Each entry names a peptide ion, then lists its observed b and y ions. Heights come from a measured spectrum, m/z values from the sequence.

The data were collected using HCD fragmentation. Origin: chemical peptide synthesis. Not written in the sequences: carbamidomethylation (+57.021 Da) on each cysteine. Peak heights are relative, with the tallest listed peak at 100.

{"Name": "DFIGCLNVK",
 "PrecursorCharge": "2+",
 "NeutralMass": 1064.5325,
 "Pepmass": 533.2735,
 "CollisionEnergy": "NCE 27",
 "msms": {"147.11": [2.90, "y1+"], "246.18": [1.73, "y2+"], "263.10": [51.90, "b2+"], "317.17": [0.70, "y5++"], "345.68": [0.26, "y6++"], "360.22": [3.94, "y3+"], "376.19": [4.43, "b3+"], "402.23": [16.82, "y7++"], "433.21": [1.21, "b4+"], "473.31": [4.66, "y4+"], "475.76": [0.98, "y8++"], "593.24": [0.58, "b5+"], "633.34": [9.45, "y5+"], "690.36": [100.00, "y6+"], "706.32": [0.35, "b6+"], "803.44": [47.29, "y7+"], "919.43": [0.58, "b8+"]}}

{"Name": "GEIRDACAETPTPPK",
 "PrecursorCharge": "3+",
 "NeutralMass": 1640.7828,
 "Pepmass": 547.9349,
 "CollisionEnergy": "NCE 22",
 "msms": {"147.11": [5.38, "y1+"], "171.11": [3.13, "y3++"], "187.07": [17.14, "b2+"], "244.17": [7.60, "y2+"], "270.16": [37.06, "y5++"], "300.16": [2.72, "b3+"], "320.69": [21.66, "y6++"], "321.66": [5.33, "b6++"], "341.22": [60.40, "y3+"], "385.21": [2.22, "y7++"], "401.68": [29.10, "b7++"], "420.73": [2.82, "y8++"], "437.20": [34.40, "b8++"], "442.27": [5.27, "y4+"], "500.74": [6.74, "y9++"], "501.72": [49.37, "b9++"], "536.26": [13.68, "y10++"], "539.32": [100.00, "y5+"], "552.24": [60.79, "b10++"], "571.28": [2.58, "b5+"], "600.77": [1.83, "b11++"], "640.37": [60.11, "y6+"], "642.32": [22.53, "b6+"], "651.29": [9.42, "b12++"], "671.82": [10.69, "y12++"], "699.82": [2.43, "b13++"], "728.37": [35.64, "y13++"], "748.35": [1.80, "b14++"], "769.41": [37.62, "y7+"], "802.35": [23.41, "b7+"], "840.45": [25.39, "y8+"], "873.39": [20.04, "b8+"], "1000.48": [1.90, "y9+"], "1002.43": [18.99, "b9+"], "1103.48": [10.19, "b10+"]}}

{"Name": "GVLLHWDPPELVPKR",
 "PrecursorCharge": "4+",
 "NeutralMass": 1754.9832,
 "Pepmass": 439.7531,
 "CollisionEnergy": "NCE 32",
 "msms": {"157.10": [13.70, "b2+"], "175.12": [21.06, "y1+"], "200.64": [14.65, "y3++"], "250.17": [4.27, "y4++"], "270.18": [3.40, "b3+"], "303.21": [3.59, "y2+"], "306.71": [3.19, "y5++"], "400.27": [100.00, "y3+"], "419.76": [19.63, "y7++"], "458.58": [16.47, "y11+++"], "468.29": [71.04, "y8++"], "496.28": [5.93, "y12+++"], "499.34": [27.34, "y4+"], "525.80": [2.14, "y9++"], "533.97": [8.29, "y13+++"], "612.42": [30.57, "y5+"], "618.84": [2.49, "y10++"], "687.37": [4.83, "y11++"], "741.46": [21.12, "y6+"], "821.43": [1.69, "b7+"], "838.51": [20.80, "y7+"], "935.57": [10.31, "y8+"], "1050.59": [2.10, "y9+"]}}

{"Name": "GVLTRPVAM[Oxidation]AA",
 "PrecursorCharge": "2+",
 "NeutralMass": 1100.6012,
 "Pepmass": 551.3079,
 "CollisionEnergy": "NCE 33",
 "msms": {"157.10": [70.31, "b2+"], "161.09": [93.55, "y2+"], "270.18": [26.39, "b3+"], "308.13": [30.57, "y3+"], "362.23": [1.61, "b7++"], "371.23": [17.75, "b4+"], "379.16": [14.48, "y4+"], "397.75": [27.03, "b8++"], "471.27": [97.12, "b9++"], "473.26": [2.98, "y9++"], "506.78": [19.02, "b10++"], "527.33": [54.44, "b5+"], "575.29": [23.23, "y6+"], "624.38": [2.87, "b6+"], "723.45": [44.97, "b7+"], "731.39": [23.19, "y7+"], "794.49": [100.00, "b8+"], "832.43": [89.99, "y8+"], "941.52": [81.98, "b9+"], "945.52": [83.01, "y9+"], "1012.56": [4.35, "b10+"]}}

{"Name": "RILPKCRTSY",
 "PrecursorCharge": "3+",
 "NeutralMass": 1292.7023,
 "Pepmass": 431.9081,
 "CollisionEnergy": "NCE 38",
 "msms": {"182.08": [15.92, "y1+"], "269.11": [3.62, "y2+"], "270.19": [47.14, "b2+"], "383.28": [100.00, "b3+"], "456.22": [5.87, "y7++"], "462.78": [3.21, "b7++"], "480.33": [2.99, "b4+"], "513.31": [1.68, "b8++"], "526.26": [8.26, "y4+"], "556.82": [2.08, "b9++"], "608.42": [5.59, "b5+"], "686.29": [71.73, "y5+"], "814.39": [23.05, "y6+"], "911.44": [12.36, "y7+"]}}

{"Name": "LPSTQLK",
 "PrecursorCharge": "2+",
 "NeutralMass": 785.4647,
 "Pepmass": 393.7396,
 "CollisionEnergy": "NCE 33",
 "msms": {"147.11": [14.83, "y1+"], "211.14": [7.11, "b2+"], "260.20": [8.72, "y2+"], "337.20": [100.00, "y6++"], "388.26": [3.56, "y3+"], "489.30": [12.96, "y4+"], "527.28": [8.14, "b5+"], "576.34": [62.94, "y5+"], "673.39": [53.08, "y6+"]}}

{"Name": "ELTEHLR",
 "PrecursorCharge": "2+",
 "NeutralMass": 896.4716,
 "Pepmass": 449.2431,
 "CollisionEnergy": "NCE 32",
 "msms": {"175.12": [56.93, "y1+"], "243.13": [12.08, "b2+"], "288.20": [22.07, "y2+"], "328.18": [34.30, "y5++"], "384.72": [24.10, "y6++"], "425.26": [68.70, "y3+"], "554.30": [37.21, "y4+"], "655.35": [100.00, "y5+"]}}

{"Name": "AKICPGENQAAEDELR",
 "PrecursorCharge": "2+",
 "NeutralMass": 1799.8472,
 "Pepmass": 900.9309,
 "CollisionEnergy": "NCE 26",
 "msms": {"175.12": [6.52, "y1+"], "200.14": [23.60, "b2+"], "288.20": [14.67, "y2+"], "313.22": [17.87, "b3+"], "417.25": [17.10, "y3+"], "473.25": [55.08, "b4+"], "532.27": [9.58, "y4+"], "661.32": [7.84, "y5+"], "664.81": [35.35, "y12++"], "732.35": [7.22, "y6+"], "744.82": [61.82, "y13++"], "756.37": [8.18, "b7+"], "801.36": [18.09, "y14++"], "803.39": [11.30, "y7+"], "865.41": [15.26, "y15++"], "870.41": [2.52, "b8+"], "931.45": [7.23, "y8+"], "998.47": [3.39, "b9+"], "1045.49": [13.93, "y9+"], "1140.55": [3.03, "b11+"], "1174.53": [2.38, "y10+"], "1231.55": [7.54, "y11+"], "1269.59": [2.93, "b12+"], "1328.61": [100.00, "y12+"], "1384.62": [5.92, "b13+"], "1488.64": [24.52, "y13+"], "1513.66": [6.07, "b14+"], "1601.72": [2.66, "y14+"]}}

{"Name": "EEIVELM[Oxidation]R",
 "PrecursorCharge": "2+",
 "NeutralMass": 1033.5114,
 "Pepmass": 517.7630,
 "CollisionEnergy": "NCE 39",
 "msms": {"175.12": [32.79, "y1+"], "259.09": [85.84, "b2+"], "322.15": [12.37, "y2+"], "332.18": [0.94, "y5++"], "372.18": [7.67, "b3+"], "435.24": [46.34, "y3+"], "453.24": [4.95, "y7++"], "471.24": [1.03, "b4+"], "564.28": [100.00, "y4+"], "663.35": [75.83, "y5+"], "776.43": [19.17, "y6+"], "905.48": [1.56, "y7+"]}}

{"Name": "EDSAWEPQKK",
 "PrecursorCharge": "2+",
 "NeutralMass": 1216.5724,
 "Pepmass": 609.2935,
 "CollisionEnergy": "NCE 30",
 "msms": {"147.11": [13.20, "y1+"], "245.08": [16.50, "b2+"], "275.21": [14.45, "y2+"], "332.11": [13.85, "b3+"], "403.15": [9.83, "b4+"], "403.27": [3.09, "y3+"], "408.22": [13.40, "y6++"], "443.74": [7.89, "y7++"], "487.26": [45.97, "y8++"], "500.32": [100.00, "y4+"], "544.77": [14.27, "y9++"], "589.23": [5.56, "b5+"], "629.36": [41.11, "y5+"], "718.27": [6.06, "b6+"], "815.44": [60.55, "y6+"], "886.48": [19.70, "y7+"], "943.38": [0.58, "b8+"], "973.51": [22.52, "y8+"], "1071.47": [1.29, "b9+"], "1088.54": [3.92, "y9+"]}}

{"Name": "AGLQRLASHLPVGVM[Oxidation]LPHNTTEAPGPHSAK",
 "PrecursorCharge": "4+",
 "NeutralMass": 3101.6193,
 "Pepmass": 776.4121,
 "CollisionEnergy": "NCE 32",
 "msms": {"147.11": [4.71, "y1+"], "242.15": [4.50, "b3+"], "305.18": [6.76, "y3+"], "347.19": [2.30, "y7++"], "467.76": [100.00, "b9++"], "524.31": [57.23, "b10++"], "526.31": [1.95, "b5+"], "539.29": [4.98, "y5+"], "572.83": [5.22, "b11++"], "596.32": [3.67, "y6+"], "622.37": [3.11, "b12++"], "686.01": [14.00, "y20+++"], "693.37": [30.69, "y7+"], "710.43": [6.85, "b7+"], "722.35": [11.48, "y14++"], "764.40": [9.77, "y8+"], "773.93": [3.58, "b15++"], "778.89": [3.03, "y15++"], "797.46": [32.20, "b8+"], "852.41": [5.94, "y16++"], "893.45": [7.10, "y9+"], "901.95": [3.90, "y17++"], "930.46": [19.13, "y18++"], "934.52": [31.25, "b9+"], "979.99": [17.40, "y19++"], "1028.52": [55.86, "y20++"], "1047.61": [31.10, "b10+"], "1095.54": [7.03, "y11+"], "1209.59": [5.62, "y12+"], "1443.70": [17.35, "y14+"]}}

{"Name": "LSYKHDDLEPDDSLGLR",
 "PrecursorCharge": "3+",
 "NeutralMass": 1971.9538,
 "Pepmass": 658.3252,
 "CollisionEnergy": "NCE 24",
 "msms": {"175.12": [2.78, "y1+"], "201.12": [5.17, "b2+"], "315.17": [0.82, "b5++"], "345.22": [7.01, "y3+"], "372.69": [1.59, "b6++"], "430.20": [10.06, "b7++"], "436.73": [100.00, "y8++"], "458.31": [3.88, "y4+"], "486.74": [13.66, "b8++"], "501.25": [2.20, "y9++"], "545.34": [6.35, "y5+"], "551.26": [80.81, "b9++"], "599.79": [4.75, "b10++"], "657.30": [3.62, "b11++"], "660.37": [11.84, "y6+"], "714.82": [3.26, "b12++"], "741.35": [2.59, "y13++"], "744.37": [1.89, "b6+"], "758.33": [1.54, "b13++"], "775.39": [10.28, "y7+"], "843.39": [0.96, "b15++"], "859.39": [6.85, "b7+"], "872.45": [86.82, "y8+"], "886.93": [4.51, "y15++"], "930.44": [4.57, "y16++"], "972.48": [6.92, "b8+"], "1001.49": [5.62, "y9+"], "1101.52": [33.69, "b9+"], "1114.57": [0.98, "y10+"]}}

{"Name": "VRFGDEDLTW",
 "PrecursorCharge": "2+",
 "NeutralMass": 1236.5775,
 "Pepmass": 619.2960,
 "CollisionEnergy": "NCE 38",
 "msms": {"205.10": [38.33, "y1+"], "256.18": [4.52, "b2+"], "306.14": [17.53, "y2+"], "352.67": [0.41, "b6++"], "403.25": [0.43, "b3+"], "410.19": [0.71, "b7++"], "460.27": [0.95, "b4+"], "517.25": [2.02, "b9++"], "575.29": [21.86, "b5+"], "704.34": [6.70, "b6+"], "819.36": [100.00, "b7+"], "932.45": [12.87, "b8+"], "1033.49": [5.57, "b9+"]}}

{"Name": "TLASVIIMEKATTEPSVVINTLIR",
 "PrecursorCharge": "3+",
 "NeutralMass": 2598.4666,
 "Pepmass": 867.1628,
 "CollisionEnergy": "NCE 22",
 "msms": {"175.12": [5.86, "y1+"], "215.14": [12.85, "b2+"], "286.18": [5.90, "b3+"], "288.20": [7.18, "y2+"], "373.21": [3.40, "b4+"], "401.29": [1.64, "y3+"], "472.28": [10.60, "b5+"], "502.33": [2.99, "y4+"], "556.35": [100.00, "y10++"], "579.33": [2.09, "b11++"], "585.36": [12.10, "b6+"], "616.38": [12.68, "y5+"], "620.87": [7.33, "y11++"], "629.86": [4.02, "b12++"], "671.39": [12.87, "y12++"], "698.44": [6.99, "b7+"], "721.91": [3.23, "y13++"], "729.46": [21.39, "y6+"], "744.90": [15.38, "b14++"], "757.43": [2.32, "y14++"], "793.43": [2.20, "b15++"], "821.48": [6.00, "y15++"], "828.53": [27.59, "y7+"], "836.94": [3.27, "b16++"], "886.00": [9.00, "y16++"], "886.48": [11.46, "b17++"], "927.60": [5.68, "y8+"], "936.01": [6.80, "b18++"], "951.52": [13.68, "y17++"], "958.53": [3.59, "b9+"], "992.56": [1.91, "b19++"], "1008.06": [19.19, "y18++"], "1014.63": [6.35, "y9+"], "1064.61": [25.93, "y19++"], "1086.62": [2.37, "b10+"], "1111.68": [49.56, "y10+"], "1114.14": [3.60, "y20++"], "1157.66": [10.82, "y21++"], "1157.66": [10.82, "b11+"], "1193.17": [10.60, "y22++"], "1240.73": [3.70, "y11+"], "1258.71": [5.39, "b12+"], "1341.77": [3.66, "y12+"], "1359.76": [2.29, "b13+"], "1488.80": [16.86, "b14+"]}}